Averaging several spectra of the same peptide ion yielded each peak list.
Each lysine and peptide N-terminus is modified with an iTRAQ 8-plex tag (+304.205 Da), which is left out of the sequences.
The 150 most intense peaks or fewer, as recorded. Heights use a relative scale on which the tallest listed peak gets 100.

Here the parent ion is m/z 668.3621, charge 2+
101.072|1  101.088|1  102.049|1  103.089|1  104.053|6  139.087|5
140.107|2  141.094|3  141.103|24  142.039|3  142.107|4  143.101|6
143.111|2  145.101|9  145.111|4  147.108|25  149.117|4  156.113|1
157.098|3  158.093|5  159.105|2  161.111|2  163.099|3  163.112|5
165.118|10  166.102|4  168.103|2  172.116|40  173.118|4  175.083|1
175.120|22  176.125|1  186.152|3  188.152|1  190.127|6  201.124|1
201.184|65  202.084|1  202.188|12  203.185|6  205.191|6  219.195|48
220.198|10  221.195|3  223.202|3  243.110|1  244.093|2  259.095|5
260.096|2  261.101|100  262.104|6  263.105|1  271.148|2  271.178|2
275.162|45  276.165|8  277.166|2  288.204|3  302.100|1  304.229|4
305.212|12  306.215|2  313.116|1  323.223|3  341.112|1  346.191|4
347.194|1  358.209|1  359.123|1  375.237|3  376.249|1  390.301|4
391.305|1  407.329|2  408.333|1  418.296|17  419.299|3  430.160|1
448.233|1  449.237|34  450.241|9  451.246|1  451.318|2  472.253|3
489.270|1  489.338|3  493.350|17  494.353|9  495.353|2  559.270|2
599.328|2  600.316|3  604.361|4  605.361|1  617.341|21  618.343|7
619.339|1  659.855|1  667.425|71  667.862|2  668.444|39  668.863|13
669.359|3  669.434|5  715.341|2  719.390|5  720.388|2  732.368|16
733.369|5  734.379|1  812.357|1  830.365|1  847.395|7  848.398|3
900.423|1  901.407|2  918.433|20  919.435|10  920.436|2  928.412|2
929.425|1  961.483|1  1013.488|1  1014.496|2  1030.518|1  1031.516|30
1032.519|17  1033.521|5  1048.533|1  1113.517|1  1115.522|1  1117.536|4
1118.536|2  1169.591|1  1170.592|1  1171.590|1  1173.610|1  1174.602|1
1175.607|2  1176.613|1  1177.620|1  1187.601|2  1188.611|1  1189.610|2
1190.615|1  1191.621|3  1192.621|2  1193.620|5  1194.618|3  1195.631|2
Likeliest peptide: IADDQNSLR
Probability: 99%
Not ruled out: nothing close
Formula: C48[13C]7H94N17[15N]O20
Explained intensity: 20%
Bond coverage: 7 of 8
Fragment assignments:
| m/z | ion |
|---|---|
| 101.072 | Q immonium |
| 158.093 | y(1)-NH3 |
| 175.120 | y(1) |
| 176.125 | y(1) M+1 |
| 271.178 | y(2)-NH3 |
| 288.204 | y(2) |
| 302.100 | int(ADD) |
| 305.212 | cleaved tag |
| 306.215 | cleaved tag M+1 |
| 358.209 | y(3)-NH3 |
| 359.123 | int(DDQ) |
| 375.237 | y(3) |
| 390.301 | a(1) |
| 391.305 | a(1) M+1 |
| 418.296 | b(1) |
| 419.299 | b(1) M+1 |
| 430.160 | int(ADDQ) |
| 472.253 | y(4)-NH3 |
| 489.338 | b(2) |
| 599.328 | y(5)-H2O |
| 600.316 | y(5)-NH3 |
| 604.361 | b(3) |
| 605.361 | b(3) M+1 |
| 617.341 | y(5) |
| 618.343 | y(5) M+1 |
| 619.339 | y(5) M+2 |
| 659.855 | precursor-NH3++ |
| 715.341 | y(6)-NH3 |
| 719.390 | b(4) |
| 720.388 | b(4) M+1 |
| 732.368 | y(6) |
| 733.369 | y(6) M+1 |
| 734.379 | y(6) M+2 |
| 830.365 | y(7)-NH3 |
| 847.395 | y(7) |
| 848.398 | y(7) M+1 |
| 900.423 | y(8)-H2O |
| 901.407 | y(8)-NH3 |
| 918.433 | y(8) |
| 919.435 | y(8) M+1 |
| 920.436 | y(8) M+2 |
| 961.483 | b(6) |
| 1030.518 | b(7)-H2O |
| 1048.533 | b(7) |

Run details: The biological material was derived from Escherichia coli. Fragmentation used: HCD.